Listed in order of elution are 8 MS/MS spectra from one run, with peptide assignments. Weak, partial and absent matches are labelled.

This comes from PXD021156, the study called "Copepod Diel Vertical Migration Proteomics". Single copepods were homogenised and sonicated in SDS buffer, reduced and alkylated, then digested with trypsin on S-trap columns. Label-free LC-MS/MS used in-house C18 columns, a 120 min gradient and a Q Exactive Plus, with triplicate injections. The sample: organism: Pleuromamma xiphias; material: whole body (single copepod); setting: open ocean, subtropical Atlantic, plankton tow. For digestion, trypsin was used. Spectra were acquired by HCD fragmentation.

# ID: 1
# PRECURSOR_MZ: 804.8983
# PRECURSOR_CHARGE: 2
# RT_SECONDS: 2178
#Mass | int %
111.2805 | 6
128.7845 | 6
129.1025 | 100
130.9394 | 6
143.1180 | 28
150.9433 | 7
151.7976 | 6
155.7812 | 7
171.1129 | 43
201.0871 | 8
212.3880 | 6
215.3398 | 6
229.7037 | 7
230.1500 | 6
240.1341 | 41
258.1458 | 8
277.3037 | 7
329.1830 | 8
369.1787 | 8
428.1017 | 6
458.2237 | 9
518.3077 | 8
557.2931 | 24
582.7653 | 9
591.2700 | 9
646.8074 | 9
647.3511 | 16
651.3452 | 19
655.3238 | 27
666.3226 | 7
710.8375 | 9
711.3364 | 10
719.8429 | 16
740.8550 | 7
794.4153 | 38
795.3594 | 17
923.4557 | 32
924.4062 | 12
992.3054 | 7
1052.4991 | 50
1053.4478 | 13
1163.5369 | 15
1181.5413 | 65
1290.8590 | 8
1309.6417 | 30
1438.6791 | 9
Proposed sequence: not identified

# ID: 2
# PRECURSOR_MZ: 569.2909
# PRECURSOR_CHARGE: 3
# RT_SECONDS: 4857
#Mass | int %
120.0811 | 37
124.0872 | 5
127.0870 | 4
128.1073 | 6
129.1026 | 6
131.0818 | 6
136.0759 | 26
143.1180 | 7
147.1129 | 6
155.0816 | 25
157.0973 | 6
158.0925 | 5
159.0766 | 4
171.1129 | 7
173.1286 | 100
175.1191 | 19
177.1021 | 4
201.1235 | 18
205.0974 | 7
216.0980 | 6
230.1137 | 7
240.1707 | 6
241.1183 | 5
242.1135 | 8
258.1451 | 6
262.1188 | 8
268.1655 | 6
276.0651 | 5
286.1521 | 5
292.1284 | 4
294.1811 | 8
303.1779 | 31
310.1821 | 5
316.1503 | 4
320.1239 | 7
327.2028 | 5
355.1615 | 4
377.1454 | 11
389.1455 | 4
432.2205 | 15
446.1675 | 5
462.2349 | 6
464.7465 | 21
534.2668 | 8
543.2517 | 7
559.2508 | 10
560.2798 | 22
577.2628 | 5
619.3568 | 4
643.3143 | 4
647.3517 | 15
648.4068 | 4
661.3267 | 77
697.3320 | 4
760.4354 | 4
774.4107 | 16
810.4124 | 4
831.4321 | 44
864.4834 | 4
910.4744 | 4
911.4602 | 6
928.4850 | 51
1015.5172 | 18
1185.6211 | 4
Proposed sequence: SIDGFGLSPGITQEQR picked at isotope +1, 0.99
Modified residues: none
Chemical formula: C73H117N21O26
Order not shown by the fragments: S1-I2, G4-F5
Identified fragments:
- 175.1191: y1+
- 303.1779: y2+
- 432.2205: y3+
- 560.2798: y4+
- 661.3267: y5+
- 774.4107: y6+
- 831.4321: y7+
- 928.4850: y8+
- 464.7465: y8++
- 1015.5172: y9+
- 1185.6211: y11+
- 201.1235: b2+
- 316.1503: b3+
- 577.2628: b6+
- 158.0925: y1-NH3+
- 286.1521: y2-NH3+
- 543.2517: y4-NH3+
- 643.3143: y5-H2O+
- 910.4744: y8-H2O+
- 911.4602: y8-NH3+
- 355.1615: b4-H2O+
- 559.2508: b6-H2O+
- 173.1286: a2+
- 127.0870: int PG-CO
- 143.1180: int GL-CO
- 155.0816: int PG
- 171.1129: int GL
- 177.1021: int GF-CO
- 205.0974: int GF
- 230.1137: int TQ
- 242.1135: int SPG
- 258.1451: int GLS
- 262.1188: int GFG
- 268.1655: int PGI
- 320.1239: int DGF
- 377.1454: int DGFG
- 120.0811: imm. F

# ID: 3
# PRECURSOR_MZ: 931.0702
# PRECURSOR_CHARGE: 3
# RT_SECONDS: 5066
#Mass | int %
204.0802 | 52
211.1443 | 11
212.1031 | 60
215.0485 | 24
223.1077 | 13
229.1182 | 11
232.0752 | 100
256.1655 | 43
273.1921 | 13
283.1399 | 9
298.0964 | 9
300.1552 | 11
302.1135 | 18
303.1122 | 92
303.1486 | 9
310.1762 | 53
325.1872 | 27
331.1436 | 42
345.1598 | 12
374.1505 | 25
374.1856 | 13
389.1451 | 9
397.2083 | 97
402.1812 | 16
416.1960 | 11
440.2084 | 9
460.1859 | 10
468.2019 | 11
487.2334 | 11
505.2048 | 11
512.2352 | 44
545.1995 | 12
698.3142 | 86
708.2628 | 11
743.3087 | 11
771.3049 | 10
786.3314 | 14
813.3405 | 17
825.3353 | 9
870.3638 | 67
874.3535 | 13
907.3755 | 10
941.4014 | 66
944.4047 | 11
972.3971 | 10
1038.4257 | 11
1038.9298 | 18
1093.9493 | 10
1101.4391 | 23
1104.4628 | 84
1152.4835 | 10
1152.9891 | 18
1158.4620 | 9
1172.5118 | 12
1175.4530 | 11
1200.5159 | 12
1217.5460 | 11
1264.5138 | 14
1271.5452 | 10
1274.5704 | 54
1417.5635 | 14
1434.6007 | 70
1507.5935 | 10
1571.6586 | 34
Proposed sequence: AIAC[+57.0215]AVEFDNQHC[+57.0215]GIYAGDWDSYK picked at isotope +1, 0.90 or AIAC[+57.0215]AVEFDN[+0.9840]QHC[+57.0215]GIYAGDWDSYK, 0.05
The extra dalton could be deamidation or an isotope peak.
Modified residues: carbamidomethylation on C4 and carbamidomethylation on C13
Chemical formula: C122H172N32O40S2
Order not shown by the fragments: A1-A3, V6-E7, F8-D9, N10-Q11, Y23-K24
Identified fragments, assuming the first:
- 310.1762: y2+
- 397.2083: y3+
- 512.2352: y4+
- 698.3142: y5+
- 813.3405: y6+
- 870.3638: y7+
- 941.4014: y8+
- 1104.4628: y9+
- 1217.5460: y10+
- 1274.5704: y11+
- 1434.6007: y12+
- 1571.6586: y13+
- 786.3314: y13++
- 907.3755: y15++
- 1038.4257: y17++
- 1152.4835: y19++
- 256.1655: b3+
- 416.1960: b4+
- 487.2334: b5+
- 1200.5159: y10-NH3+
- 1417.5635: y12-NH3+
- 1093.9493: y18-H2O++
- 204.0802: int AC[+57.0215]-CO
- 229.1182: int VE
- 232.0752: int AC[+57.0215]
- 298.0964: int HC[+57.0215]
- 300.1552: int AVE
- 302.1135: int DW
- 303.1122: int AC[+57.0215]A
- 331.1436: int C[+57.0215]AV
- 345.1598: int IAC[+57.0215]
- 389.1451: int WDS
- 402.1812: int AC[+57.0215]AV
- 460.1859: int C[+57.0215]AVE
- 468.2019: int HC[+57.0215]GI
- 505.2048: int FDNQ
- 1038.9298: y17++ isotope
- 1152.9891: y19++ isotope

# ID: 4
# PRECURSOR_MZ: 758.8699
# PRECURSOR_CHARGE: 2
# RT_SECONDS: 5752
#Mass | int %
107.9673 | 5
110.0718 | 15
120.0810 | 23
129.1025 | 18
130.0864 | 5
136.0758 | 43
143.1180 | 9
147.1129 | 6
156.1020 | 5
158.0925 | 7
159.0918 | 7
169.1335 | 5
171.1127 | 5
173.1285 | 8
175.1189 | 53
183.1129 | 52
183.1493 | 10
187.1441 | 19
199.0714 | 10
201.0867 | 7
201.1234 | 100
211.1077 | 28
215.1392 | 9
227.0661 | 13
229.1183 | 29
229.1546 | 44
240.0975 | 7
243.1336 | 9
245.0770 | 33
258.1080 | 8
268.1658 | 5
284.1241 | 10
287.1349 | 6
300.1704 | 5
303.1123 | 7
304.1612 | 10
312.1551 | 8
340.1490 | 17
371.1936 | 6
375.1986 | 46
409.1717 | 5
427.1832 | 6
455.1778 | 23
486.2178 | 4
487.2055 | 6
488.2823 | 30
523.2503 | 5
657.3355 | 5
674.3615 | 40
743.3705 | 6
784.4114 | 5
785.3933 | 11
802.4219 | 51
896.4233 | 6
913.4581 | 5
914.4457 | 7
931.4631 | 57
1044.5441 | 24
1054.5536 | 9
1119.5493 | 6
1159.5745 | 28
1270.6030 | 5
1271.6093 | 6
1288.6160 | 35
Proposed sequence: no peptide assigned

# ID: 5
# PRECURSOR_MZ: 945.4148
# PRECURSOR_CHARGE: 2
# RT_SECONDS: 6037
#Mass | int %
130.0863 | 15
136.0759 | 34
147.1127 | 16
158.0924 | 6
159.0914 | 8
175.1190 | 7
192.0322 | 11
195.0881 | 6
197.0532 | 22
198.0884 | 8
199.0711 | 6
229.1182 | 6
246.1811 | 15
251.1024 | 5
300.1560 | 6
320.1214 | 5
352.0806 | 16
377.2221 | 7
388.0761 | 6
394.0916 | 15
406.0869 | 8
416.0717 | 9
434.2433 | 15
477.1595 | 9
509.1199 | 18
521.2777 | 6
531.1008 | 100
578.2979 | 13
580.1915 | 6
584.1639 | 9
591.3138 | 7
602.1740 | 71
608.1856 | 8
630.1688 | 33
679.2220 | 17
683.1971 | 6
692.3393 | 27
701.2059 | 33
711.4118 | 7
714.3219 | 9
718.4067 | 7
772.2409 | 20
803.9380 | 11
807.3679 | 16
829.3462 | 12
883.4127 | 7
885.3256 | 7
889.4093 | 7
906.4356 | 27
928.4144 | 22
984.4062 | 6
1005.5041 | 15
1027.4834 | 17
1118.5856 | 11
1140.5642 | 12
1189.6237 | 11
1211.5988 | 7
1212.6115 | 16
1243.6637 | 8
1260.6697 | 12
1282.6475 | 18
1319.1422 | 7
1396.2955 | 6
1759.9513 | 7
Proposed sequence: C[+39.9949]DDDVSPLVVDNGSGMVK, 0.65
Identified fragments:
- 147.1127: y1+
- 246.1811: y2+
- 377.2221: y3+
- 434.2433: y4+
- 521.2777: y5+
- 578.2979: y6+
- 692.3393: y7+
- 807.3679: y8+
- 906.4356: y9+
- 1005.5041: y10+
- 1118.5856: y11+
- 772.2409: b7+
- 885.3256: b8+
- 984.4062: b9+
- 130.0863: y1-NH3+
- 889.4093: y9-NH3+

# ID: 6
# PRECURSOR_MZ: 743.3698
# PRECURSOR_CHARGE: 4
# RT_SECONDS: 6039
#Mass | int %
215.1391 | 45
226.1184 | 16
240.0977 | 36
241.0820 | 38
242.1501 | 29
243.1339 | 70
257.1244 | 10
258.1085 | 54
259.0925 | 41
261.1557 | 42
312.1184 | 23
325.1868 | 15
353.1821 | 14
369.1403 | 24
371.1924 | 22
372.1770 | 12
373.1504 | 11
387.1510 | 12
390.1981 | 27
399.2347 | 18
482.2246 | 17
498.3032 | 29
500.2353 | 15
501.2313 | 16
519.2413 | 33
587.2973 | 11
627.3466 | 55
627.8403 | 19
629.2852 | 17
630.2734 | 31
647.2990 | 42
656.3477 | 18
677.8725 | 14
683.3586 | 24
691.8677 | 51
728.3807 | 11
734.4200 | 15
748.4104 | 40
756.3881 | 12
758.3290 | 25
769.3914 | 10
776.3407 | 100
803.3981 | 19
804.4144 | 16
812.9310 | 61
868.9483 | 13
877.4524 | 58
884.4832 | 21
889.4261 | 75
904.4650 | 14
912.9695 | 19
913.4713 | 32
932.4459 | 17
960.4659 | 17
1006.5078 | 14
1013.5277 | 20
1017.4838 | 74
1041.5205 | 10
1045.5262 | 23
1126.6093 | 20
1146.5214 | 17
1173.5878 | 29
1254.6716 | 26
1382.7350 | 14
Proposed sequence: unidentified

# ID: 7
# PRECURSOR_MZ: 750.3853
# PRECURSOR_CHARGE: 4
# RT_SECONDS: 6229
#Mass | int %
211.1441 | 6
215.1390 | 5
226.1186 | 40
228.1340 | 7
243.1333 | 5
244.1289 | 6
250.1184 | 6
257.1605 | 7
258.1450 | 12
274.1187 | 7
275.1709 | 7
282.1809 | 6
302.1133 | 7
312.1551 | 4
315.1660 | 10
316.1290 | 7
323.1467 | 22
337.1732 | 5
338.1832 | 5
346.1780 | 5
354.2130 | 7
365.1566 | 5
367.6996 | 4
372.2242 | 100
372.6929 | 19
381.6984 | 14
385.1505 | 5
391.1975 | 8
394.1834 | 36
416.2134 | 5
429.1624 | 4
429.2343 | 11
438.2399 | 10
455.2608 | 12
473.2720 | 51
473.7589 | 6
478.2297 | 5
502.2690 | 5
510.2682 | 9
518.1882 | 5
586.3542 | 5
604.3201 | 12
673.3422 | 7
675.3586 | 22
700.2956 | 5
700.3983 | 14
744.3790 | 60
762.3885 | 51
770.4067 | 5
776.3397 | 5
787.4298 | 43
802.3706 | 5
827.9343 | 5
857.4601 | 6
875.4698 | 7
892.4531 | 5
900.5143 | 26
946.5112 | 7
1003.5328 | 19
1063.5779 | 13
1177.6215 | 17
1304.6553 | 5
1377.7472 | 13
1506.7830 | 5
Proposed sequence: GHQAPLASLAGVSDWESLNYLSNITPQK picked at isotope +2, 0.99
Modified residues: none
Chemical formula: C133H206N36O43
Order not shown by the fragments: G1-Q3, P5-L6, V12-D14, S17-L18, Q27-K28
Identified fragments:
- 275.1709: y2+
- 372.2242: y3+
- 473.2720: y4+
- 586.3542: y5+
- 700.3983: y6+
- 787.4298: y7+
- 900.5143: y8+
- 1063.5779: y9+
- 1177.6215: y10+
- 1377.7472: y12+
- 1506.7830: y13+
- 323.1467: b3+
- 394.1834: b4+
- 604.3201: b6+
- 675.3586: b7+
- 338.1832: b7++
- 762.3885: b8+
- 381.6984: b8++
- 875.4698: b9+
- 438.2399: b9++
- 946.5112: b10+
- 473.7589: b10++
- 1003.5328: b11+
- 502.2690: b11++
- 1304.6553: b14+
- 257.1605: y2-H2O+
- 258.1450: y2-NH3+
- 354.2130: y3-H2O+
- 455.2608: y4-H2O+
- 228.1340: y4-H2O++
- 770.4067: y7-NH3+
- 744.3790: b8-H2O+
- 372.6929: b8-H2O++
- 857.4601: b9-H2O+
- 429.2343: b9-H2O++
- 211.1441: int PL
- 215.1390: int IT
- 226.1186: int PQ
- 244.1289: int GVS
- 274.1187: int DW-CO
- 282.1809: int APL
- 302.1133: int DW
- 315.1660: int SLN
- 316.1290: int WE
- 391.1975: int LNY
- 416.2134: int SNIT
- 478.2297: int SLNY
- 518.1882: int SDWE

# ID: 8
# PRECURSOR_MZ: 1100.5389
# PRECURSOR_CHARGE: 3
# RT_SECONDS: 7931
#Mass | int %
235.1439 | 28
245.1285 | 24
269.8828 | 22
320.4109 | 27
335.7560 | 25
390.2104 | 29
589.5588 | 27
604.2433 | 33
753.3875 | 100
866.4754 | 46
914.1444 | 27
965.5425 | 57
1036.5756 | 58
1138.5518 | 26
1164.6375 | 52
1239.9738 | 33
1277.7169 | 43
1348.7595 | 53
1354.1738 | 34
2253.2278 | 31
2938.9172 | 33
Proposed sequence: MTQIM[+15.9949]FETFNMPAMYVAIQAVLSLYASGR, 0.35 or M[+15.9949]TQIMFETFNMPAMYVAIQAVLSLYASGR, 0.20 or MTQIMFETFNMPAM[+15.9949]YVAIQAVLSLYASGR, 0.15 or MTQIMFETFNM[+15.9949]PAMYVAIQAVLSLYASGR, 0.10
Positional isomers that this scan does not fully resolve.
Identified fragments, assuming the first:
- 390.2104: y4+
- 753.3875: y7+
- 866.4754: y8+
- 965.5425: y9+
- 1036.5756: y10+
- 1164.6375: y11+
- 1277.7169: y12+
- 1348.7595: y13+
- 604.2433: b5-NH3+